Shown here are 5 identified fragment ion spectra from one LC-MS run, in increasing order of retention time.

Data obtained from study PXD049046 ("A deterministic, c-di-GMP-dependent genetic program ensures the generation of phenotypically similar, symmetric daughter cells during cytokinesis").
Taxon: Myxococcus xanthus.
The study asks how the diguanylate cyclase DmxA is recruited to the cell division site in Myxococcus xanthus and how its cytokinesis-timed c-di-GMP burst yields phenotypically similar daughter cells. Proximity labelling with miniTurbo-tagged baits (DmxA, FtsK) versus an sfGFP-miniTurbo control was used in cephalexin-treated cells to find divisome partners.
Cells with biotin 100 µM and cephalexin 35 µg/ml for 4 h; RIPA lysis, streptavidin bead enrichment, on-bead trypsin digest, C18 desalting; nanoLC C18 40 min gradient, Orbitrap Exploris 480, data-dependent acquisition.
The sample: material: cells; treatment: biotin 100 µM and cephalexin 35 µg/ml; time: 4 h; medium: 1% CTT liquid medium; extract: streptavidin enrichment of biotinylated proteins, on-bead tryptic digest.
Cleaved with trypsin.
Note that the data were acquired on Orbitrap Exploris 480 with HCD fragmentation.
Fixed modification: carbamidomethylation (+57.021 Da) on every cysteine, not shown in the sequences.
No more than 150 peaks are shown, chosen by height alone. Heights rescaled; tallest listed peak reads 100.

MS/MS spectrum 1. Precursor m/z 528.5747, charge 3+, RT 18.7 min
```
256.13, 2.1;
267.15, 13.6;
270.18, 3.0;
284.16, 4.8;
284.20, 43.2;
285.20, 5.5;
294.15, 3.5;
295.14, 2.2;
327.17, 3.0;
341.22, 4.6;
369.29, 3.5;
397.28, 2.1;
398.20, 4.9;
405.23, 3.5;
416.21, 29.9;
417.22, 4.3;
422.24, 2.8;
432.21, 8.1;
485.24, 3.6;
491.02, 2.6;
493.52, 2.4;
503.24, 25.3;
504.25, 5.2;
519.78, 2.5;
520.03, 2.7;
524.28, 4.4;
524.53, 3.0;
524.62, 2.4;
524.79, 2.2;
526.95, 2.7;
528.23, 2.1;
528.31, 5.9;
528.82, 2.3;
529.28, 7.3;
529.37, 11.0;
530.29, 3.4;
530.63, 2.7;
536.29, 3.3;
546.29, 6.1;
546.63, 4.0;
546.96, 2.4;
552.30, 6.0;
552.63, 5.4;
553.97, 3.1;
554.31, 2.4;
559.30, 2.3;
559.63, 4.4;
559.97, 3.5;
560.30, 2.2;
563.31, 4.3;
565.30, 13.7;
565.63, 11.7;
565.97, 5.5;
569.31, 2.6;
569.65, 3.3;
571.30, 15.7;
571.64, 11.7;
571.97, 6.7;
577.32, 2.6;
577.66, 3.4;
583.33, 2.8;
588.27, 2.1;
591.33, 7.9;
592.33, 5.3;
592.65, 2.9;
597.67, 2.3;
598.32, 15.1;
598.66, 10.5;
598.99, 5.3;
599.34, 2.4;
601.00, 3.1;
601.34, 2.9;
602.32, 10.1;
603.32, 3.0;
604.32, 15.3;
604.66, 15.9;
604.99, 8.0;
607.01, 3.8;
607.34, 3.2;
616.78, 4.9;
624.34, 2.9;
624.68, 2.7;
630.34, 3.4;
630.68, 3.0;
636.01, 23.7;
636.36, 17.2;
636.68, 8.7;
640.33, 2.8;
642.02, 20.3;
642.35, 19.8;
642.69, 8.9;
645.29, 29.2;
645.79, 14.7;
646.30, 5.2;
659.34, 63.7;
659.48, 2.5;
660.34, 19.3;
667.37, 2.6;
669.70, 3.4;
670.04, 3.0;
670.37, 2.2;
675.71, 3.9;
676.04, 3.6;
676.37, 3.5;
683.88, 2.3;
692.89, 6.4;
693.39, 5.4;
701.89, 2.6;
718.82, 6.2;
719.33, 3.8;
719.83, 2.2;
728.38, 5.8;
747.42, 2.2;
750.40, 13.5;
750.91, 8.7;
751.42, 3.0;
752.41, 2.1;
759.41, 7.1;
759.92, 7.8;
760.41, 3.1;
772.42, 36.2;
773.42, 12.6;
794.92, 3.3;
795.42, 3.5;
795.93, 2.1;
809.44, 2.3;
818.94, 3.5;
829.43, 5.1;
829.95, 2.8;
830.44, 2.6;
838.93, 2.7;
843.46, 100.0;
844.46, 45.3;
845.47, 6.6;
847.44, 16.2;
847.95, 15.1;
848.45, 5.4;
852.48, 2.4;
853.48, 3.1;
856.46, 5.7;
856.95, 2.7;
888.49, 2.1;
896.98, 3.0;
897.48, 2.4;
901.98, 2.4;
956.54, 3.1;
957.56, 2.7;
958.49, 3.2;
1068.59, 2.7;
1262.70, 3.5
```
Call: FFGGGCETHSVVMR
Assignment confidence: 0.90
Measured neutral mass: 1582.702 Da
Marked peaks: [(267.15, "a(2)"), (295.14, "b(2)"), (405.23, "y(3)"), (588.27, "y(10)²⁺"), (591.33, "y(5)"), (616.78, "y(11)²⁺"), (645.29, "y(12)²⁺"), (645.79, "y(12)²⁺ iso1"), (646.30, "y(12)²⁺ iso2"), (718.82, "y(13)²⁺"), (719.33, "y(13)²⁺ iso1"), (719.83, "y(13)²⁺ iso2"), (728.38, "y(6)"), (829.43, "y(7)"), (830.44, "y(7) iso1"), (958.49, "y(8)")]
Probable second peptide in the scan: VIALGVSPDGK (2+), giving b(3) 284.20, b(4) 397.28, y(4) 416.21, y(5) 503.24, y(7) 659.34, y(8) 772.42, y(9) 843.46, b(9) 852.48, y(10) 956.54

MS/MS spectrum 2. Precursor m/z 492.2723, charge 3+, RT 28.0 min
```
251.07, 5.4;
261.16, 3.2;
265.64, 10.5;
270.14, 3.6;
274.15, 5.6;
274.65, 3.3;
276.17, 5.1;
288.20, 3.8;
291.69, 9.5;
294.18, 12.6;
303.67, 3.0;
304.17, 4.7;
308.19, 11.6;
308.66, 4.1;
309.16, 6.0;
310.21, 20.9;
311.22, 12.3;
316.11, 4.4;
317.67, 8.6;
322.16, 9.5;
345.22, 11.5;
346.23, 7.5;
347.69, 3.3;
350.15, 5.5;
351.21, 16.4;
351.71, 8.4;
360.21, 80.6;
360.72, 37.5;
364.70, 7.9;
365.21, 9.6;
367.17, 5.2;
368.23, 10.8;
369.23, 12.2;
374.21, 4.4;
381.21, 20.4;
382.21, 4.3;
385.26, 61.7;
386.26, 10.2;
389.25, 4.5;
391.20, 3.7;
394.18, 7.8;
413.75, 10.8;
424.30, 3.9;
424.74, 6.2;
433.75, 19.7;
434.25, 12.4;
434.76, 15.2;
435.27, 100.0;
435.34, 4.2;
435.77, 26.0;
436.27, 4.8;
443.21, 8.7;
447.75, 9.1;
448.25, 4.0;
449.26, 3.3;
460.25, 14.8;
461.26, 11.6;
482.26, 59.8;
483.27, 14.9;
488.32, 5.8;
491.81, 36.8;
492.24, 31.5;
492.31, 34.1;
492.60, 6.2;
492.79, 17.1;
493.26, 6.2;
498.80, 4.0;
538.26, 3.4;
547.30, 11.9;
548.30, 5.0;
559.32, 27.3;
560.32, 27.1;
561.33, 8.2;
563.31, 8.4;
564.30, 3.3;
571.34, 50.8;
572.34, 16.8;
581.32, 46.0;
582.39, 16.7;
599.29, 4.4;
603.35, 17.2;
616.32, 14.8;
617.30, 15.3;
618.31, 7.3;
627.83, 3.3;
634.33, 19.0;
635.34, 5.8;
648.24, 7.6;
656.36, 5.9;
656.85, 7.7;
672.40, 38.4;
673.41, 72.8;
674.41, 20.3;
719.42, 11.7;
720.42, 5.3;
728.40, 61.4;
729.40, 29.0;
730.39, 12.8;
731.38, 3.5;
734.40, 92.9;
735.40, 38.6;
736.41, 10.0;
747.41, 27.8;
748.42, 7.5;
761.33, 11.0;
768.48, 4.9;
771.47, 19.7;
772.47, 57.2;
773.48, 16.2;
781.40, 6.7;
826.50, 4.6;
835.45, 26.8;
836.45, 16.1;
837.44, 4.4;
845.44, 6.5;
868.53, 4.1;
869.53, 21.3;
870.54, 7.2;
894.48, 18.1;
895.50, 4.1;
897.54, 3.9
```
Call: KRFDSIFVTSFK
Assignment confidence: 0.99
From protein: Uncharacterized protein (MXAN_7134, Q1CWH6)
Measured neutral mass: 1473.795 Da
Marked peaks: [(265.64, "b(4)-NH3²⁺"), (274.15, "b(4)²⁺"), (274.65, "b(4)²⁺ iso1"), (294.18, "y(2)"), (308.66, "b(5)-H2O²⁺"), (317.67, "b(5)²⁺"), (364.70, "y(6)²⁺"), (365.21, "b(6)-H2O²⁺"), (374.21, "b(6)²⁺"), (381.21, "y(3)"), (447.75, "b(7)²⁺"), (448.25, "b(7)²⁺ iso1"), (482.26, "y(4)"), (547.30, "b(4)"), (548.30, "b(4) iso1"), (563.31, "y(5)-H2O"), (564.30, "y(5)-NH3"), (581.32, "y(5)"), (616.32, "b(5)-H2O"), (617.30, "b(5)-NH3"), (618.31, "b(5)-NH3 iso1"), (634.33, "b(5)"), (635.34, "b(5) iso1"), (719.42, "a(6)"), (720.42, "a(6) iso1"), (728.40, "y(6)"), (729.40, "y(6) iso1"), (730.39, "b(6)-NH3"), (747.41, "b(6)"), (748.42, "b(6) iso1"), (894.48, "b(7)")]
Probable second peptide in the scan: LPVLVDLGR (2+), giving b(3) 310.21, y(3) 345.22, y(4) 460.25, y(5) 559.32, y(6) 672.40, y(8) 868.53

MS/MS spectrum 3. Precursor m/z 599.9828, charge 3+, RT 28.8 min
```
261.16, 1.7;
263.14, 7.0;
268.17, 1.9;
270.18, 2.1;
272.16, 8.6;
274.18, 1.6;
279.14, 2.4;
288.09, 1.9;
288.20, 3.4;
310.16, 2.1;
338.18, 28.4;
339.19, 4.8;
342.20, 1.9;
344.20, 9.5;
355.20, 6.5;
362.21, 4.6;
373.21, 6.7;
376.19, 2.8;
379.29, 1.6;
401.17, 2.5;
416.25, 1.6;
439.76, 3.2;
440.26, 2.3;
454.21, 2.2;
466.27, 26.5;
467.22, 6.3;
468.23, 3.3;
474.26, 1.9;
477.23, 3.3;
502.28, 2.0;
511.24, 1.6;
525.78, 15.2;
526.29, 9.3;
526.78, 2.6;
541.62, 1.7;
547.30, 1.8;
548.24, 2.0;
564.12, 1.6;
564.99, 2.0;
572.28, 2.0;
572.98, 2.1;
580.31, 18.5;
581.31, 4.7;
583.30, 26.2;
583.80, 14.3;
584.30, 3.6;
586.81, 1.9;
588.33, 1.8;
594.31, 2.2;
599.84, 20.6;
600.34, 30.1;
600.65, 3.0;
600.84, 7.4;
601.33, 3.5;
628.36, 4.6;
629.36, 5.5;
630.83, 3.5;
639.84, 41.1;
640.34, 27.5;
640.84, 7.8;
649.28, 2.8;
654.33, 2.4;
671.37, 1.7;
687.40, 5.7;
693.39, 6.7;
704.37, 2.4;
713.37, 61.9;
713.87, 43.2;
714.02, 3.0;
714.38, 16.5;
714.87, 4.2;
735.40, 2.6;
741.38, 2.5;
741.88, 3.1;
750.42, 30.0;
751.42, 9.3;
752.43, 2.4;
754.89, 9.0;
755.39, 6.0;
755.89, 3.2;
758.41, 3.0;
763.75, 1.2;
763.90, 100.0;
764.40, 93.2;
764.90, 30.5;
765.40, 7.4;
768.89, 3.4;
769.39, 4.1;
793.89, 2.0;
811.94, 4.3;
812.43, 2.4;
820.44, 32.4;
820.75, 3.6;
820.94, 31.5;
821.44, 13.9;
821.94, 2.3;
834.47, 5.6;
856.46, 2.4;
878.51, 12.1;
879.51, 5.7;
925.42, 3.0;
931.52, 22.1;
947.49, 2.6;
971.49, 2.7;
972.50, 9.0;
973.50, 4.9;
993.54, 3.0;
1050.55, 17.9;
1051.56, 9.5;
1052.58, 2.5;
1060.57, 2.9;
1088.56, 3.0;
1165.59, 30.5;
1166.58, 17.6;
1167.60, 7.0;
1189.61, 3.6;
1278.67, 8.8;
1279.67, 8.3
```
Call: SAITFIDGDKGILEYR
Assignment confidence: 0.99
Measured neutral mass: 1796.927 Da
Marked peaks: [(261.16, "internal-FI"), (272.16, "b(3)"), (338.18, "y(2)"), (339.19, "y(2) iso1"), (344.20, "internal-ITF-H2O"), (355.20, "b(4)-H2O"), (362.21, "internal-ITF"), (373.21, "b(4)"), (376.19, "internal-FID"), (401.17, "internal-IDGD"), (439.76, "y(7)²⁺"), (467.22, "y(3)"), (468.23, "y(3) iso1"), (525.78, "y(9)²⁺"), (526.29, "y(9)²⁺ iso1"), (526.78, "y(9)²⁺ iso2"), (547.30, "y(14)³⁺"), (580.31, "y(4)"), (581.31, "y(4) iso1"), (583.30, "y(10)²⁺"), (583.80, "y(10)²⁺ iso1"), (584.30, "y(10)²⁺ iso2"), (594.31, "precursor-NH3³⁺"), (630.83, "y(11)-H2O²⁺"), (639.84, "y(11)²⁺"), (640.34, "y(11)²⁺ iso1"), (640.84, "y(11)²⁺ iso2"), (693.39, "y(5)"), (704.37, "y(12)-H2O²⁺"), (713.37, "y(12)²⁺"), (713.87, "y(12)²⁺ iso1"), (714.38, "y(12)²⁺ iso2"), (714.87, "y(12)²⁺ iso3"), (750.42, "y(6)"), (751.42, "y(6) iso1"), (754.89, "y(13)-H2O²⁺"), (755.39, "y(13)-H2O²⁺ iso1"), (755.89, "y(13)-H2O²⁺ iso2"), (763.90, "y(13)²⁺"), (764.40, "y(13)²⁺ iso1"), (764.90, "y(13)²⁺ iso2"), (765.40, "y(13)²⁺ iso3"), (820.44, "y(14)²⁺"), (820.94, "y(14)²⁺ iso1"), (821.44, "y(14)²⁺ iso2"), (821.94, "y(14)²⁺ iso3"), (878.51, "y(7)"), (879.51, "y(7) iso1"), (993.54, "y(8)"), (1050.55, "y(9)"), (1051.56, "y(9) iso1"), (1165.59, "y(10)"), (1166.58, "y(10) iso1"), (1278.67, "y(11)"), (1279.67, "y(11) iso1")]
Probable second peptide in the scan: IGVPFVDGGVIK (2+), giving b(3) 270.18, y(7) 687.40, y(8) 834.47, y(9) 931.52

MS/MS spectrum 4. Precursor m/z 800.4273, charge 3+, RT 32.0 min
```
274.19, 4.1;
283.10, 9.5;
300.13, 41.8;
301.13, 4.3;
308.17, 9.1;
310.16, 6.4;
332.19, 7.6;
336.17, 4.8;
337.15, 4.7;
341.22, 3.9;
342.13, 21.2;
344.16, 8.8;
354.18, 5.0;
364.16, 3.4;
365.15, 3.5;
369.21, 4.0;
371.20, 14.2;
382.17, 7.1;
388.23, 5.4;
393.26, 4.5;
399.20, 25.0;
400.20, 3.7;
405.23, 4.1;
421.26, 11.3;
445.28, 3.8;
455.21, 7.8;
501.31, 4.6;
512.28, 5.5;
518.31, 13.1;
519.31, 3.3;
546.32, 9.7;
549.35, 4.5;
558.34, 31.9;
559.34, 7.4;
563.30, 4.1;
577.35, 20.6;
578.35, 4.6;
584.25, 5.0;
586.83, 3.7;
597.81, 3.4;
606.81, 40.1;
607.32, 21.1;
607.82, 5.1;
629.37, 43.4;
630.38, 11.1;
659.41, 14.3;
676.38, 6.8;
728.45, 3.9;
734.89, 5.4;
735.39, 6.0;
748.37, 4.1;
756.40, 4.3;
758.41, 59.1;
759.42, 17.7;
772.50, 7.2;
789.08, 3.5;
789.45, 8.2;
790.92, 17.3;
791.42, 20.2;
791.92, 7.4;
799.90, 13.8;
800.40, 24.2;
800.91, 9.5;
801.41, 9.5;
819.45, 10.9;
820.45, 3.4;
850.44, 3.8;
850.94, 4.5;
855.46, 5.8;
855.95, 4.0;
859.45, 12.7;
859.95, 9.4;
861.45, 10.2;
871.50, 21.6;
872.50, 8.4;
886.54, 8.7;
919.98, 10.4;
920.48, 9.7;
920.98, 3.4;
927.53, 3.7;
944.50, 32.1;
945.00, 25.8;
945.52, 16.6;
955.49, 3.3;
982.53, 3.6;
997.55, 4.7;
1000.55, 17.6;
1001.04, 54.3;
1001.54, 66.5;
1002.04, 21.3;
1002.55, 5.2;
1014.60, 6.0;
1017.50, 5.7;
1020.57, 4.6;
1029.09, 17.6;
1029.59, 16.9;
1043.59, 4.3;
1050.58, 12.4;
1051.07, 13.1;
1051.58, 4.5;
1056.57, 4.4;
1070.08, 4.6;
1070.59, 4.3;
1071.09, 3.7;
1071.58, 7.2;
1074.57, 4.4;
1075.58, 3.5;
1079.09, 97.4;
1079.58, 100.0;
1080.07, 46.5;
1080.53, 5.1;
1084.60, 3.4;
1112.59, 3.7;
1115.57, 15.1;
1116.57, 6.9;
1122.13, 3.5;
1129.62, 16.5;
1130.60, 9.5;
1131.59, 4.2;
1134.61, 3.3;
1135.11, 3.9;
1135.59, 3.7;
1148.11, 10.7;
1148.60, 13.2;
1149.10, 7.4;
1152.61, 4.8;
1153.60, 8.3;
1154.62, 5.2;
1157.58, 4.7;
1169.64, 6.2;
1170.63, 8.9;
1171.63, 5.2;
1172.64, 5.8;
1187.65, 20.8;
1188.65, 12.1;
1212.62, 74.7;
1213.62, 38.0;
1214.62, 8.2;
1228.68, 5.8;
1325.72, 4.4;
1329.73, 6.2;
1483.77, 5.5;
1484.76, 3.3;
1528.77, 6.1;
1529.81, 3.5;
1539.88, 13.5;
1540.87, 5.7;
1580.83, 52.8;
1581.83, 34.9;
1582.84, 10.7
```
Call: NQGVIGLHPGTIPDEIEAGLNVR
Assignment confidence: 0.99
From protein: Cyclic nucleotide-binding domain protein (MXAN_6248, Q1CYZ6)
Measured neutral mass: 2398.260 Da
Marked peaks: [(274.19, "y(2)"), (283.10, "b(3)-NH3"), (300.13, "b(3)"), (301.13, "b(3) iso1"), (308.17, "internal-GLH"), (342.13, "internal-PDE"), (369.21, "internal-PGTI"), (371.20, "y(3)-NH3"), (382.17, "b(4)-NH3"), (388.23, "y(3)"), (399.20, "b(4)"), (400.20, "b(4) iso1"), (405.23, "internal-GLHP"), (421.26, "internal-IGLH"), (455.21, "internal-IPDE"), (501.31, "y(4)"), (512.28, "b(5)"), (558.34, "y(5)"), (559.34, "y(5) iso1"), (584.25, "internal-PDEIE"), (597.81, "y(11)-H2O²⁺"), (606.81, "y(11)²⁺"), (607.32, "y(11)²⁺ iso1"), (607.82, "y(11)²⁺ iso2"), (629.37, "y(6)"), (630.38, "y(6) iso1"), (758.41, "y(7)"), (759.42, "y(7) iso1"), (790.92, "y(15)²⁺"), (791.42, "y(15)²⁺ iso1"), (791.92, "y(15)²⁺ iso2"), (819.45, "b(8)"), (820.45, "b(8) iso1"), (850.44, "y(16)-H2O²⁺"), (850.94, "y(16)-H2O²⁺ iso1"), (859.45, "y(16)²⁺"), (859.95, "y(16)²⁺ iso1"), (871.50, "y(8)"), (872.50, "y(8) iso1"), (944.50, "y(18)²⁺"), (945.00, "y(18)²⁺ iso1"), (982.53, "y(9)-H2O"), (1000.55, "y(9)"), (1001.04, "y(19)²⁺"), (1001.54, "y(19)²⁺ iso1"), (1002.04, "y(19)²⁺ iso2"), (1050.58, "y(20)²⁺"), (1051.07, "y(20)²⁺ iso1"), (1051.58, "y(20)²⁺ iso2"), (1056.57, "b(11)-H2O"), (1070.08, "y(21)-H2O²⁺"), (1070.59, "y(21)-H2O²⁺ iso1"), (1071.09, "y(21)-H2O²⁺ iso2"), (1074.57, "b(11)"), (1075.58, "b(11) iso1"), (1079.09, "y(21)²⁺"), (1115.57, "y(10)"), (1116.57, "y(10) iso1"), (1134.61, "y(22)-NH3²⁺"), (1135.11, "y(22)-NH3²⁺ iso1"), (1169.64, "b(12)-H2O"), (1170.63, "b(12)-NH3"), (1171.63, "b(12)-NH3 iso1"), (1172.64, "b(12)-NH3 iso2"), (1187.65, "b(12)"), (1188.65, "b(12) iso1"), (1212.62, "y(11)"), (1213.62, "y(11) iso1"), (1214.62, "y(11) iso2"), (1483.77, "y(14)"), (1528.77, "b(15)"), (1580.83, "y(15)"), (1581.83, "y(15) iso1"), (1582.84, "y(15) iso2")]

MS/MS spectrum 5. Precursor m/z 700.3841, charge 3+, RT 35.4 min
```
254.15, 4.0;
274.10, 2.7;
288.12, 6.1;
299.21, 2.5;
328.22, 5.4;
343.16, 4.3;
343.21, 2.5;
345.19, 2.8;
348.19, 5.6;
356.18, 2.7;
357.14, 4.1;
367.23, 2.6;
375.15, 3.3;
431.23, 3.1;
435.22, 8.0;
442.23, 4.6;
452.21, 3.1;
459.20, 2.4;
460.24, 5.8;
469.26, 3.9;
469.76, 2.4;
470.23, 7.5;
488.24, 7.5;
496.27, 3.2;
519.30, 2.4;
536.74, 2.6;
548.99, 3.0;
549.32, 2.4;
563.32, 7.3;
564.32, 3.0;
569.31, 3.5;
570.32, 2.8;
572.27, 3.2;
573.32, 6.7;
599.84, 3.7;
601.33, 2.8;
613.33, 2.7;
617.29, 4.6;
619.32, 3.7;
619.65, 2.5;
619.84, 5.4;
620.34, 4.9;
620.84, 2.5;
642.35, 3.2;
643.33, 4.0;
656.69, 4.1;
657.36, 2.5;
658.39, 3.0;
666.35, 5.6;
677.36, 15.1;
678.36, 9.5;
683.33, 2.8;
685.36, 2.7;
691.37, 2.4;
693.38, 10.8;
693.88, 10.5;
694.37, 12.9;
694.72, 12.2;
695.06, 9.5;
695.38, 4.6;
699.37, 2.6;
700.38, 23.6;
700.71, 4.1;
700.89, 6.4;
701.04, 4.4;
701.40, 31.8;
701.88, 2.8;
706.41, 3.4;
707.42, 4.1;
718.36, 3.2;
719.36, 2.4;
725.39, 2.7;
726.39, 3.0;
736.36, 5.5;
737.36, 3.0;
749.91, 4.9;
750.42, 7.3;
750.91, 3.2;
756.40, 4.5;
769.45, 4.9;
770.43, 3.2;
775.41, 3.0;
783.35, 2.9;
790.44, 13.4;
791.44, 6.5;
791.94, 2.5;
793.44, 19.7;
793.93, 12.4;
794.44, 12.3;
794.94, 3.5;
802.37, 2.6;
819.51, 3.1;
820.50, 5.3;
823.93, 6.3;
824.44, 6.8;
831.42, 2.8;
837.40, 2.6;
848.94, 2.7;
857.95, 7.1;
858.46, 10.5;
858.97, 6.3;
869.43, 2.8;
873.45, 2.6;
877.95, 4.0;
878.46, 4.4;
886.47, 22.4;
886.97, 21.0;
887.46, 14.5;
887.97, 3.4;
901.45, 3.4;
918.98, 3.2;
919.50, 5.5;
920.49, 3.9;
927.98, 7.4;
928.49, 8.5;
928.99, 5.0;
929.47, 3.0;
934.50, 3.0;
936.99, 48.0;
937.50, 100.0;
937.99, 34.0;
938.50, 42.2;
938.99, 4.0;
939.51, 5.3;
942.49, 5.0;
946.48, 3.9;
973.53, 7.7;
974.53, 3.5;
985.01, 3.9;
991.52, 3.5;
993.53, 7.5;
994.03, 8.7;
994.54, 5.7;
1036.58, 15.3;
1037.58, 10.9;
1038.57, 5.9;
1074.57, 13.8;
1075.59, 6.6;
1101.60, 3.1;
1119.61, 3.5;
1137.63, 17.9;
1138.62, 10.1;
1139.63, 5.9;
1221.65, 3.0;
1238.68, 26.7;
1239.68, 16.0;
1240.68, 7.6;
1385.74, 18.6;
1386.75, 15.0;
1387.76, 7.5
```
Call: LLTGESLFTTVFLNKSGSGK
Assignment confidence: 0.99
From protein: TIGR00266 family protein (HNV28_21190, A0A7Y4IL45)
Measured neutral mass: 2098.130 Da
Marked peaks: [(274.10, "internal-GES"), (288.12, "internal-TGE"), (328.22, "b(3)"), (348.19, "y(4)"), (367.23, "b(4)-H2O"), (375.15, "internal-TGES"), (435.22, "y(5)"), (469.26, "y(9)²⁺"), (469.76, "y(9)²⁺ iso1"), (496.27, "b(5)-H2O"), (563.32, "y(6)"), (564.32, "y(6) iso1"), (569.31, "y(11)²⁺"), (573.32, "a(6)"), (601.33, "b(6)"), (619.84, "y(12)²⁺"), (620.34, "y(12)²⁺ iso1"), (620.84, "y(12)²⁺ iso2"), (677.36, "y(7)"), (678.36, "y(7) iso1"), (693.38, "y(13)²⁺"), (693.88, "y(13)²⁺ iso1"), (694.37, "precursor-H2O³⁺"), (700.38, "precursor³⁺"), (749.91, "y(14)²⁺"), (750.42, "y(14)²⁺ iso1"), (750.91, "y(14)²⁺ iso2"), (790.44, "y(8)"), (793.44, "y(15)²⁺"), (848.94, "y(16)-H2O²⁺"), (857.95, "y(16)²⁺"), (858.46, "y(16)²⁺ iso1"), (877.95, "y(17)-NH3²⁺"), (878.46, "y(17)-NH3²⁺ iso1"), (886.47, "y(17)²⁺"), (886.97, "y(17)²⁺ iso1"), (887.46, "y(17)²⁺ iso2"), (887.97, "y(17)²⁺ iso3"), (919.50, "y(9)-H2O"), (920.49, "y(9)-H2O iso1"), (927.98, "y(18)-H2O²⁺"), (928.49, "y(18)-H2O²⁺ iso1"), (928.99, "y(18)-H2O²⁺ iso2"), (936.99, "y(18)²⁺"), (937.50, "y(9)"), (938.50, "y(9) iso1"), (939.51, "y(9) iso2"), (985.01, "y(19)-NH3²⁺"), (993.53, "y(19)²⁺"), (994.03, "y(19)²⁺ iso1"), (994.54, "y(19)²⁺ iso2"), (1036.58, "y(10)"), (1037.58, "y(10) iso1"), (1119.61, "y(11)-H2O"), (1137.63, "y(11)"), (1138.62, "y(11) iso1"), (1139.63, "y(11) iso2"), (1221.65, "y(12)-NH3"), (1238.68, "y(12)"), (1239.68, "y(12) iso1"), (1240.68, "y(12) iso2"), (1385.74, "y(13)"), (1386.75, "y(13) iso1"), (1387.76, "y(13) iso2")]